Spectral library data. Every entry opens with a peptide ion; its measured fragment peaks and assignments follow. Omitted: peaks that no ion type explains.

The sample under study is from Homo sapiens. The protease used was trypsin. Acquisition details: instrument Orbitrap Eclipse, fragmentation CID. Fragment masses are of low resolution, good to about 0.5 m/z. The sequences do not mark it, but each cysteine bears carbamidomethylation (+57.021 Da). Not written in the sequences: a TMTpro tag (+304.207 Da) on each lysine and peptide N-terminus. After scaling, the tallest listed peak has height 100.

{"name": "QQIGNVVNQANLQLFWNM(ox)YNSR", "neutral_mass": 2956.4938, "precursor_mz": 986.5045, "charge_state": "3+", "mz": [539.28,674.29,686.22,783.69,792.72,800.31,856.64,913.36,944.58,1043.61,1044.65,1080.08,1133.49,1246.57,1285.72,1357.61,1374.67,1583.87], "ab": [8,6,6,8,65,26,11,100,11,19,8,25,17,11,6,8,7,7], "assignment": ["y4+","b3+","y5+","b12-H2O++","b12++","y6+","b13++","b14++","b6+","b7+","b7+ isotope","b16++","y8+","y9+","b9+","y10-NH3+","y10+","b12+"]}
Estimated probability: 99%

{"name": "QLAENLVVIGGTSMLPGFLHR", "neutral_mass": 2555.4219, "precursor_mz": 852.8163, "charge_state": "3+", "mz": [487.41,536.91,586.49,643.05,671.60,700.01,726.44,727.47,750.66,785.13,839.53,860.46,970.53,971.55,973.58,1057.60,1058.55,1072.69,1073.64,1171.71,1172.75,1215.61,1216.58,1272.66,1273.63,1284.79,1385.75], "ab": [85,79,67,38,27,29,100,38,19,34,25,19,26,12,19,22,12,35,16,32,20,20,13,35,22,18,17], "assignment": ["b6++","b7++","b8++","b9++","b10++","b11++","y6+","y6+ isotope","b12++","b13-H2O++","y7+","b5+","y8+","y8+ isotope","b6+","y9+","y9+ isotope","b7+","b7+ isotope","b8+","b8+ isotope","y11+","y11+ isotope","y12+","y12+ isotope","b9+","y13+"]}
Estimated probability: 99%

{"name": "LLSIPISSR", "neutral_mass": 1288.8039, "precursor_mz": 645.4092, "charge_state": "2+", "mz": [390.32,418.30,531.40,542.25,559.31,560.42,618.41,636.51,713.56,731.48,759.43,872.53,873.50,941.66], "ab": [21,79,67,15,42,19,27,59,32,63,55,100,22,19], "assignment": ["a1+","b1+","b2+","y5-NH3+","y5+","y5+ isotope","b3+","precursor-H2O++","b4-H2O+","b4+","y7+","y8+","y8+ isotope","b6+"]}
Estimated probability: 99%

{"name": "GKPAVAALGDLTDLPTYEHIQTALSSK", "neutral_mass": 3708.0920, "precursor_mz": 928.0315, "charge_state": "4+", "mz": [451.32,531.39,538.36,566.95,602.51,625.36,659.00,687.56,738.48,745.03,801.69,809.53,852.16,890.15,891.38,909.68,910.58,911.49,934.15,946.73,966.22,991.48,1003.94,1021.63,1029.25,1038.63,1039.64,1054.55,1058.24,1065.38,1111.33,1151.71,1185.77,1197.38,1211.38,1253.83,1324.94], "ab": [13,28,23,34,61,54,74,23,39,82,51,28,36,57,89,85,40,14,17,46,96,63,14,20,100,45,20,18,38,12,22,18,67,50,37,16,13], "assignment": ["y1+","b5++","y2+","b6++","b7++","y3+","b8++","b9++","y4+","b10++","b11++","y5+","b12++","y13++","b20+++","b13++","y6+","y6+ isotope","b21+++ or y24-H2O+++","y14++","b14++","b23+++","y15++","y7-NH3+","b24+++","y7+","y7+ isotope","y16++","b25+++","b16++","y17++","y8+","b7-H2O+","y19++","b18++","y20++","y22++"]}
Estimated probability: 99%

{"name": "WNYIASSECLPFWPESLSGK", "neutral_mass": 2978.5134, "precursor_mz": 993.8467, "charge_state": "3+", "mz": [451.28,508.32,595.42,596.46,604.44,708.48,726.58,795.47,863.39,881.46,882.47,887.25,927.74,952.52,1021.57,1022.55,1039.57,1136.41,1207.73,1208.61,1451.72,1452.76,1528.70], "ab": [26,22,42,12,25,13,71,11,12,16,11,36,12,16,100,57,16,11,17,12,35,33,36], "assignment": ["y1+","y2+","y3+","y3+ isotope","y8++","y4+","y10++","y5+","y12++ or b4-H2O+","b4+","b4+ isotope","b12++","y13++","b5+","y7+","y7+ isotope","b6+","b16++","y8+","y8+ isotope","y10+","y10+ isotope","b10+"]}
Estimated probability: 99%